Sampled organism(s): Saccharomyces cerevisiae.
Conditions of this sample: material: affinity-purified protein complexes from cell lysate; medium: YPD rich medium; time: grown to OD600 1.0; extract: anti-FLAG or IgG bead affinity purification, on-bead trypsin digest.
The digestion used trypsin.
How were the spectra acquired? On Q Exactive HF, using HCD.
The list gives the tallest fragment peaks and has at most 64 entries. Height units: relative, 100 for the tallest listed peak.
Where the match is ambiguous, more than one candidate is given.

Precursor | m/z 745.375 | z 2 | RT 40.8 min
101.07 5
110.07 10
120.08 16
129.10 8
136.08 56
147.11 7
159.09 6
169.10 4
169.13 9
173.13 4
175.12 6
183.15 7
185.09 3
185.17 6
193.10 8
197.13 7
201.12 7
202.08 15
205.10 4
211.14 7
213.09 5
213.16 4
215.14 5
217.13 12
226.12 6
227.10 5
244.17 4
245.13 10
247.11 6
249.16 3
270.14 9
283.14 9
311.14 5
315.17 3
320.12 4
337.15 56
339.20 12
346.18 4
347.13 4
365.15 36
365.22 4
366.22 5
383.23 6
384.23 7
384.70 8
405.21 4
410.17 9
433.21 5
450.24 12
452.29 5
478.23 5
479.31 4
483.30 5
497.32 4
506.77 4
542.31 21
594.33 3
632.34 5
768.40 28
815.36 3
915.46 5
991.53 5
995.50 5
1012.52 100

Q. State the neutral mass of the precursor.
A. The calculation (m/z − 1.00728) × 2 returns 1488.735 Da.

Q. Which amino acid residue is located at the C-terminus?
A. Arginine [R].

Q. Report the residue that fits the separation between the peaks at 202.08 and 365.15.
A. A difference of 163.07 is observed; it matches tyrosine (Y), residue mass 163.06.

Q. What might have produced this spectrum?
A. SGGYIPFPEPVGNR (prob. 99%)

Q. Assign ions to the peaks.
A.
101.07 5 ?
110.07 10 ?
120.08 16 imm. F
129.10 8 ?
136.08 56 imm. Y
147.11 7 ?
159.09 6 ?
169.10 4 ?
169.13 9 PV-CO internal
173.13 4 ?
175.12 6 y1
183.15 7 IP-CO internal
185.09 3 ?
185.17 6 ?
193.10 8 ?
197.13 7 PV internal
201.12 7 ?
202.08 15 b3
205.10 4 ?
211.14 7 IP internal
213.09 5 ?
213.16 4 ?
215.14 5 ?
217.13 12 PF-CO internal
226.12 6 ?
227.10 5 PE internal
244.17 4 ?
245.13 10 PF internal
247.11 6 ?
249.16 3 ?
270.14 9 ?
283.14 9 ?
311.14 5 ?
315.17 3 ?
320.12 4 ?
337.15 56 a4
339.20 12 ?
346.18 4 y3
347.13 4 b4-H2O
365.15 36 b4
365.22 4 ?
366.22 5 ?
383.23 6 ?
384.23 7 ?
384.70 8 y7^2
405.21 4 ?
410.17 9 ?
433.21 5 ?
450.24 12 a5
452.29 5 ?
478.23 5 b5
479.31 4 ?
483.30 5 ?
497.32 4 ?
506.77 4 y9^2
542.31 21 y5
594.33 3 ?
632.34 5 ?
768.40 28 y7
815.36 3 ?
915.46 5 y8
991.53 5 ?
995.50 5 y9-NH3
1012.52 100 y9